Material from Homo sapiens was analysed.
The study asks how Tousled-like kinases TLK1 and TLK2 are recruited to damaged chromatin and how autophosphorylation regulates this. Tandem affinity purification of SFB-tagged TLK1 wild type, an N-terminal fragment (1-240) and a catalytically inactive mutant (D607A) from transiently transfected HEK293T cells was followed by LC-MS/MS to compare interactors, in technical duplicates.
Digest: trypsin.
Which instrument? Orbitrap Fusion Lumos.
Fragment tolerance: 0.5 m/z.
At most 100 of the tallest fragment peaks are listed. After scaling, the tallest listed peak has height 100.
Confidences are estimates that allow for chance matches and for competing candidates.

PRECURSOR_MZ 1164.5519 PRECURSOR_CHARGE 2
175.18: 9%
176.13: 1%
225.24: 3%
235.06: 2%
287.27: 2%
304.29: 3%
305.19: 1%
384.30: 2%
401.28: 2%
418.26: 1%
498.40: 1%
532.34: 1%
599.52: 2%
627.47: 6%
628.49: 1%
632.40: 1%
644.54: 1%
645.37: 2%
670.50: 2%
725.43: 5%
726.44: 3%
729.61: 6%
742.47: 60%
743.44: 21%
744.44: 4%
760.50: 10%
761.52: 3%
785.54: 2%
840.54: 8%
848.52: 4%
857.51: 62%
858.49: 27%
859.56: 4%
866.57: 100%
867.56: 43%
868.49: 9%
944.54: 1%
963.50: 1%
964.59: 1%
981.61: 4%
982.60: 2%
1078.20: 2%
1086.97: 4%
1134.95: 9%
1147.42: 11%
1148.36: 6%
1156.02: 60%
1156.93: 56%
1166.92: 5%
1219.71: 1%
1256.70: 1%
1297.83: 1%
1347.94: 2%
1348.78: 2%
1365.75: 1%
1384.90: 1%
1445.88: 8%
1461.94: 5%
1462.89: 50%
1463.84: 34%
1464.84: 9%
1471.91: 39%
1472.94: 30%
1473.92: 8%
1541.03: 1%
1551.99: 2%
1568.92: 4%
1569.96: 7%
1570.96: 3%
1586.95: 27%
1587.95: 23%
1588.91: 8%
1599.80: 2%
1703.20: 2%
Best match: RINNEDN(deam)SQFKDHPTLNER
Confidence in the match: near certain, 99%
PTMs: deamidation on N7 | Formula: C96H150N32O36 | Calculated monoisotopic mass: 2327.0890 Da | Error: +0.1 ppm | Intensity explained: 78% | Backbone bonds with an ion: 11 of 18 | Taxon: Homo sapiens | Measured neutral mass: 2327.089 Da | Order not fixed by the main ion series: I2-N3, N4-E5, S8-F10, P14-N17
Peak assignments:
  175.18 y1
  304.29 y2
  384.30 b3
  401.28 y3-NH3
  627.47 b5
  628.49 b5 isotope
  725.43 b6-NH3
  726.44 b6-NH3 isotope
  729.61 y6
  742.47 b6
  743.44 b6 isotope
  840.54 b7-NH3
  848.52 y7-H2O
  857.51 b7
  858.49 b7 isotope
  866.57 y7
  867.56 y7 isotope
  981.61 y8
  982.60 y8 isotope
  1086.97 y18++
  1156.02 parent-H2O++
  1219.71 b10
  1347.94 b11
  1348.78 b11 isotope
  1445.88 b12-NH3
  1462.89 b12
  1463.84 b12 isotope
  1471.91 y12
  1472.94 y12 isotope
  1568.92 y13-H2O
  1569.96 y13-NH3
  1570.96 y13-NH3 isotope
  1586.95 y13
  1587.95 y13 isotope
  1599.80 b13